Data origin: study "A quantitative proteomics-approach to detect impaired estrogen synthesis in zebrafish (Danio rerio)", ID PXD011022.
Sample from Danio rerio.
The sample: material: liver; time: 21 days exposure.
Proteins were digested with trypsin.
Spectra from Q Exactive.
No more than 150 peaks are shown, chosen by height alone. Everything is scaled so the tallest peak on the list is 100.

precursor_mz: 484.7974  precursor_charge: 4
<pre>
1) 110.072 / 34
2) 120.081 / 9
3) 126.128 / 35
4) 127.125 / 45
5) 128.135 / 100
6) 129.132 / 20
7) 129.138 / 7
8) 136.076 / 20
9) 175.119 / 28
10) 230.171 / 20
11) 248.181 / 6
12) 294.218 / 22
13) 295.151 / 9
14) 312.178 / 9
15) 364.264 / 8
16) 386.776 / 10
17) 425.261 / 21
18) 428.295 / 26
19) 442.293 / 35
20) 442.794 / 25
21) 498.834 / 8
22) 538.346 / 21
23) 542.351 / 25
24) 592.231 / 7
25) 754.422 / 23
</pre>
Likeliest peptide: [TMT6plex]-K[TMT6plex]PAQLSVSELLHR
ID confidence: 0.99
Monoisotopic mass: 1935.1671 Da; Precursor error: -3.4 ppm; Backbone bonds with an ion: 9 of 12; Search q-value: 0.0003; Protein: Metalloendopeptidase (c6ast3, A0AB32TRG5); Organism: Danio rerio; Observed mass: 1935.160 Da; Order not shown by the fragments: P2-Q4, S8-E9
Fragment matches:
128.135 tag reporter
127.125 tag reporter
126.128 tag reporter
442.293 b4++
110.072 imm(H)
175.119 y1
442.794 b4++ iso1
542.351 b6++
754.422 y6
294.218 b1++
538.346 y4
425.261 y3
129.132 tag reporter
230.171 tag ion
295.151 y2-NH3
312.178 y2
498.834 b5++
129.138 tag reporter